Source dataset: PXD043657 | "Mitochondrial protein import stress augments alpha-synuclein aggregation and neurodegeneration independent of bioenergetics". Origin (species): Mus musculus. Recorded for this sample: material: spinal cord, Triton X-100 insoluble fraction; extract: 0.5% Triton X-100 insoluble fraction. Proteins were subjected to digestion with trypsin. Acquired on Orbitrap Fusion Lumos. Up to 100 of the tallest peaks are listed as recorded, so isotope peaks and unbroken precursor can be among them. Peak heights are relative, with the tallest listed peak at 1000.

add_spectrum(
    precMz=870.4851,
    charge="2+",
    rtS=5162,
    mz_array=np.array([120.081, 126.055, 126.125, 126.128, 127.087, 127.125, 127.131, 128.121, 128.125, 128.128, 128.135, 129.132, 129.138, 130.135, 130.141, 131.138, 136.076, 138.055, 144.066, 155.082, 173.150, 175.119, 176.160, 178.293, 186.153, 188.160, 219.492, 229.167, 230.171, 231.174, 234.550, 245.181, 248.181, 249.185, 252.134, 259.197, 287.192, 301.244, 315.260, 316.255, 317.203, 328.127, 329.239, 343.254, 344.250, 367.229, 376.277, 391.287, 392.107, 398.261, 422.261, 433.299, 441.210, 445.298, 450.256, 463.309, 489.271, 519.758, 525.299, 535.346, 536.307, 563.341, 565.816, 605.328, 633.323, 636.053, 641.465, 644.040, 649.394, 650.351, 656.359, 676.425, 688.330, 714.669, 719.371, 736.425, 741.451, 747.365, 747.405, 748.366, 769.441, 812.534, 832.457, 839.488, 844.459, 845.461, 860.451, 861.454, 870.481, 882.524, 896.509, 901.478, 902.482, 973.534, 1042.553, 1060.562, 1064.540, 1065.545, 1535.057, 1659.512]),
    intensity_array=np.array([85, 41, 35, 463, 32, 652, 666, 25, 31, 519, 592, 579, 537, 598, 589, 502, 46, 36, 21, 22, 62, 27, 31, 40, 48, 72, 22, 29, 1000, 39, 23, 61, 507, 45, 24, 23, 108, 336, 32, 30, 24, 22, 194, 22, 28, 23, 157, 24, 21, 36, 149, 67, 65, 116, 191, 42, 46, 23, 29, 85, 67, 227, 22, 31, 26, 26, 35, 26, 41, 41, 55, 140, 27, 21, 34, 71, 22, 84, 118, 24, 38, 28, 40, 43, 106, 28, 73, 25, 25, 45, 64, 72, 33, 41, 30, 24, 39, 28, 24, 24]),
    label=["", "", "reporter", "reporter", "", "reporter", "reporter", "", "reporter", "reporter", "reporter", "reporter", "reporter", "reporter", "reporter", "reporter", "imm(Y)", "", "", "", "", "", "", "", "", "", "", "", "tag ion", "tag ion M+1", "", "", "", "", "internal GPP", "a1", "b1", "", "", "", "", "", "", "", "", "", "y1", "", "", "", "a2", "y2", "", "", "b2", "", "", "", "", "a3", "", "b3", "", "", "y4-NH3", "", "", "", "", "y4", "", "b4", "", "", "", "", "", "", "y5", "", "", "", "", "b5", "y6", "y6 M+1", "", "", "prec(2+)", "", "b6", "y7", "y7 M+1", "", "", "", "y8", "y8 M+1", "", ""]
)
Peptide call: (tmt)-GYLLYGPPGC(cam)GK(tmt) [near certain]
PTMs: a TMT 6/10/11-plex tag on the N-terminus, carbamidomethylation on C10 and a TMT 6/10/11-plex tag on K12 | Theoretical neutral mass: 1738.9482 Da | Error: +4.3 ppm | Backbone bonds with an ion: 10 of 11 | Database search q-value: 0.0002 | Protein's organism: Mus musculus